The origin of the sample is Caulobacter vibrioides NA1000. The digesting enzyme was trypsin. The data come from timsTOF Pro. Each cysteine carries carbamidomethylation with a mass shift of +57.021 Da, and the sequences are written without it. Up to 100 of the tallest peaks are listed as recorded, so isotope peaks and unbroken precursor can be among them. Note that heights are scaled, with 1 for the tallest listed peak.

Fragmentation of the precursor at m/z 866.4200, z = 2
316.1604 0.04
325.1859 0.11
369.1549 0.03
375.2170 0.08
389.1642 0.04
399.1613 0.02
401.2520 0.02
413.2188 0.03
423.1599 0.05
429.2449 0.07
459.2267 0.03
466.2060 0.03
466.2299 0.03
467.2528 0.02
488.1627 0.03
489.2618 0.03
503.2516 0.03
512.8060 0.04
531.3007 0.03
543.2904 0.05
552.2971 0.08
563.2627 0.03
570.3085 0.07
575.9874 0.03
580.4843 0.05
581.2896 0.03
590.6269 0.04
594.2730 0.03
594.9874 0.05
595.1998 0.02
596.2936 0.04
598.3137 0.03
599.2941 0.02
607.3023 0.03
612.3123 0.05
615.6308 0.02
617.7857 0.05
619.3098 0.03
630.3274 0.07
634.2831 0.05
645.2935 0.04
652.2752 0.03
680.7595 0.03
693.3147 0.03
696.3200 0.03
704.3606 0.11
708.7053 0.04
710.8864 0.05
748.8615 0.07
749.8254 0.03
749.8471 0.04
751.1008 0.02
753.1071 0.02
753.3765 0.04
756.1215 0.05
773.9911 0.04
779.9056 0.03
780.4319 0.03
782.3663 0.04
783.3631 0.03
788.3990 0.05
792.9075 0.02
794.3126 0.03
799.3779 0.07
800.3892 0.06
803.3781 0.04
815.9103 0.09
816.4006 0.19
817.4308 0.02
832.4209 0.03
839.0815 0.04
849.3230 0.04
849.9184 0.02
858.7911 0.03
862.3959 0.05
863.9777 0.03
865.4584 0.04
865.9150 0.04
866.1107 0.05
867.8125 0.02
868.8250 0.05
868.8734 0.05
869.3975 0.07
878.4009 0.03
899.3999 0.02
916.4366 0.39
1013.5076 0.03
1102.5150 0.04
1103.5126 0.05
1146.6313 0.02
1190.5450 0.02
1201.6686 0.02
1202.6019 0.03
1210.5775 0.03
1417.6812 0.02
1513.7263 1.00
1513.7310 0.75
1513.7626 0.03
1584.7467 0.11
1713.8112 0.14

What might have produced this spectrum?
{"FAPLNSWPDNTNLDK": "very strong, 99%"}

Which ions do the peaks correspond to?
m/z 1513.7263: y(13)
m/z 916.4366: y(8)
m/z 816.4006: b(7)
m/z 325.1859: internal PLN
m/z 1584.7467: y(14)
m/z 704.3606: y(6)
m/z 375.2170: y(3)
m/z 748.8615: y(13)-NH3++
m/z 630.3274: b(6)
m/z 799.3779: b(7)-NH3
m/z 429.2449: b(4)
m/z 612.3123: b(6)-H2O
m/z 543.2904: b(5)
m/z 1103.5126: y(9) isotope
m/z 1102.5150: y(9)
m/z 316.1604: b(3)
m/z 489.2618: y(4)
m/z 401.2520: a(4)
m/z 899.3999: y(8)-NH3

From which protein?
Catalase-peroxidase (katG, O31066), residues 117 to 131.

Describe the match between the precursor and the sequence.
m/z calculated: 866.4205. Resulting error: -0.5 ppm.

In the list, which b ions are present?
b3, b4, b5, b6 and b7.